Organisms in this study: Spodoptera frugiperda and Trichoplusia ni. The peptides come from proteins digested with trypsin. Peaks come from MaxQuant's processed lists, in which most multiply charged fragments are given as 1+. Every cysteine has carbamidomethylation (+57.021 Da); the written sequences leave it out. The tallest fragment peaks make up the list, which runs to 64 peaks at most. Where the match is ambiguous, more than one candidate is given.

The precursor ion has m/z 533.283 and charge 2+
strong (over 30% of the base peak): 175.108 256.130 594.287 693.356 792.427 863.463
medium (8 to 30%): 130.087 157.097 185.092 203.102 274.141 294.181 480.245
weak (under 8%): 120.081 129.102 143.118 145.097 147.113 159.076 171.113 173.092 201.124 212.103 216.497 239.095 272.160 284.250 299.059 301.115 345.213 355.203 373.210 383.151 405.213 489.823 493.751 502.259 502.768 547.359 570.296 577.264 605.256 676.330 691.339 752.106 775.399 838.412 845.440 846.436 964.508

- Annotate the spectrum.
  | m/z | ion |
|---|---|
| 147.113 | y1 |
| 294.181 | y2 |
| 480.245 | y4 |
| 594.287 | y5 |
| 693.356 | y6 |
| 792.427 | y7 |
| 863.463 | y8 |
| 964.508 | y9 |
| 203.102 | b2 |
| 274.141 | b3 |
| 373.210 | b4 |
| 129.102 | y1-H2O |
| 130.087 | y1-NH3 |
| 405.213 | y3-H2O |
| 577.264 | y5-NH3 |
| 676.330 | y6-NH3 |
| 775.399 | y7-NH3 |
| 846.436 | y8-NH3 |
| 185.092 | b2-H2O |
| 256.130 | b3-H2O |
| 355.203 | b4-H2O |
| 175.108 | a2 |
| 345.213 | a4 |
| 143.118 | internal-AV-CO |
| 145.097 | internal-TA-CO |
| 171.113 | internal-AV |
| 173.092 | internal-TA |
| 272.160 | internal-TAV |
| 301.115 | internal-NGE |
| 120.081 | immonium F |

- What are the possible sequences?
  TTAVVNGEFK [almost certain, 99%]

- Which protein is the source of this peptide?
  thioredoxin-dependent peroxiredoxin (SFRICE_011143, A0A2H1VCM4, Spodoptera frugiperda), residues 112 to 121; it is shared, with other genes numbering 2.

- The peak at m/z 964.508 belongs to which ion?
  That's y9 at m/z 964.508, in other words the last 9 residues (TAVVNGEFK), charge 1+.

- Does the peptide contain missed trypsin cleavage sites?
  Zero missed sites.

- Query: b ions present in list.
  b2, b3 and b4.